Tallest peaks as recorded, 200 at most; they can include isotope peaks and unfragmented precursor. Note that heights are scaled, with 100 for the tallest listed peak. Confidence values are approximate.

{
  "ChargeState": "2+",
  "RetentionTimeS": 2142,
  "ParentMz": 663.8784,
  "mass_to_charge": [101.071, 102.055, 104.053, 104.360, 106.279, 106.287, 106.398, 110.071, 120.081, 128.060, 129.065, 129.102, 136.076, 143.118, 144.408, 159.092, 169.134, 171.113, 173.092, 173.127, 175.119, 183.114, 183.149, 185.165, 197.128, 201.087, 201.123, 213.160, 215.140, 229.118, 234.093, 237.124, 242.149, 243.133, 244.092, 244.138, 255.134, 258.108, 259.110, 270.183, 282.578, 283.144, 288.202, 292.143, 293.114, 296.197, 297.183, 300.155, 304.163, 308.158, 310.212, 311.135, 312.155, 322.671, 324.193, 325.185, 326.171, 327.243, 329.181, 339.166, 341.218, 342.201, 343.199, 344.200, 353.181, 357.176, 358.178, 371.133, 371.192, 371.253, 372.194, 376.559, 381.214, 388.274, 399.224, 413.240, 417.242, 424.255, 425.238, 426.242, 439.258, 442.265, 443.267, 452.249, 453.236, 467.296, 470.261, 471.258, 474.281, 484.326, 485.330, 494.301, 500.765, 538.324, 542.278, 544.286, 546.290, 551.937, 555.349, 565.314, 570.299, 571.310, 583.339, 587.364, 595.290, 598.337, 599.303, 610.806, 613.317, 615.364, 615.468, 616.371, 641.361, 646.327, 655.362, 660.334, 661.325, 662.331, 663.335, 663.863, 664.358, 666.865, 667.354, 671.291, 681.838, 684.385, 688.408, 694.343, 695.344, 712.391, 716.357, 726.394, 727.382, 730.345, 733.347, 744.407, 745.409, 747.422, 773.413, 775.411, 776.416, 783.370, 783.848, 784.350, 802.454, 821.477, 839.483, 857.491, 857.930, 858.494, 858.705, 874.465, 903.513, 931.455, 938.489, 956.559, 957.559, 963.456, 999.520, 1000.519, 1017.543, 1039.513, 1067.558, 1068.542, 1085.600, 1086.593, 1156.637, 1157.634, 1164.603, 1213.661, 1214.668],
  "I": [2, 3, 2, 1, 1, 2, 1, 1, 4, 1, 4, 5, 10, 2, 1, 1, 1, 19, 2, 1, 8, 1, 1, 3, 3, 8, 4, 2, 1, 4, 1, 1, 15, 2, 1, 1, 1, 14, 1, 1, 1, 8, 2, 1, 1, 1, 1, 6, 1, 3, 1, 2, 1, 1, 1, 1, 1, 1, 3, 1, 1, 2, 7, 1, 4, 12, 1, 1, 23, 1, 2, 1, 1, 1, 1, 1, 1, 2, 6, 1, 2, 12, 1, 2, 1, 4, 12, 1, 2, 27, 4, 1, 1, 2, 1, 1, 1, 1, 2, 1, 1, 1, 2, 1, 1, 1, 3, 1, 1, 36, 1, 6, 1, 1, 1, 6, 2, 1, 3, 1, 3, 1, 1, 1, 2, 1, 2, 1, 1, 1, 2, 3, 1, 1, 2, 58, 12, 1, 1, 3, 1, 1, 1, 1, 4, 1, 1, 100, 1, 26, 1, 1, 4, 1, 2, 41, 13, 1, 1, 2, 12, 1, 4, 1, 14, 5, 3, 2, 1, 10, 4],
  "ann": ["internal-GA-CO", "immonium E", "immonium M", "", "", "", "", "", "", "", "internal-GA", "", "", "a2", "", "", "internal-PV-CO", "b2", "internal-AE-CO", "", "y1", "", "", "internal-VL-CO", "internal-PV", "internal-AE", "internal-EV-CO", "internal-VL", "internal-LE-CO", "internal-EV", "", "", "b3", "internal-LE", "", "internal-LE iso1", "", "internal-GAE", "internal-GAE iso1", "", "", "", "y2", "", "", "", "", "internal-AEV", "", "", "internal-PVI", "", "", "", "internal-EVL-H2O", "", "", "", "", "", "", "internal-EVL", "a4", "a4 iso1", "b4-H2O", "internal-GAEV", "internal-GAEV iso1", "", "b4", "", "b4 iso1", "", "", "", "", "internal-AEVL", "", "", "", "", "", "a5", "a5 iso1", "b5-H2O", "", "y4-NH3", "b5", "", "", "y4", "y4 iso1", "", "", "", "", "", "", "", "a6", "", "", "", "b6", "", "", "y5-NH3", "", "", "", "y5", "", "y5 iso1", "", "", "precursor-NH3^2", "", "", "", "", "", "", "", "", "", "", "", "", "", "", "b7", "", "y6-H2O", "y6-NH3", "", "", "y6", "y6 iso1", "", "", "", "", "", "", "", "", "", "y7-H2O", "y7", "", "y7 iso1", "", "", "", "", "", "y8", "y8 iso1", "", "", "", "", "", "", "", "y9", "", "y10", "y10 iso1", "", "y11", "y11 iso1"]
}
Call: LGAEVLEMPVIR
Certainty: secure
Mods: none | Molecular formula: C59H103N15O17S | Calculated mass: 1325.7377 Da | Mass error: +3.4 ppm | Bonds covered: 10 of 11 | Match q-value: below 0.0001 | Protein match: uroporphyrinogen-III C-methyltransferase (Amuc_0896, B2UQJ4) | Protein's organism: Akkermansia muciniphila
Likely also present: YFNTNTLWIR [z=2] - y3 474.281, y4 587.364, y6 802.454, y8 1017.543

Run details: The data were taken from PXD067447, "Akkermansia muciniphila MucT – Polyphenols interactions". The biological material was derived from Akkermansia muciniphila ATCC BAA-835. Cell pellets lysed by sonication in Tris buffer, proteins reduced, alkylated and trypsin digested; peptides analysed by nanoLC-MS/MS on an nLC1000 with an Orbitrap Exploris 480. Experimental condition: strain: MucT (ATCC BAA-835); material: cells; medium: basal medium; treatment: vehicle control; time: 21 h. The digest was prepared with trypsin. Mass spectrometer Orbitrap Exploris 480, fragmentation HCD.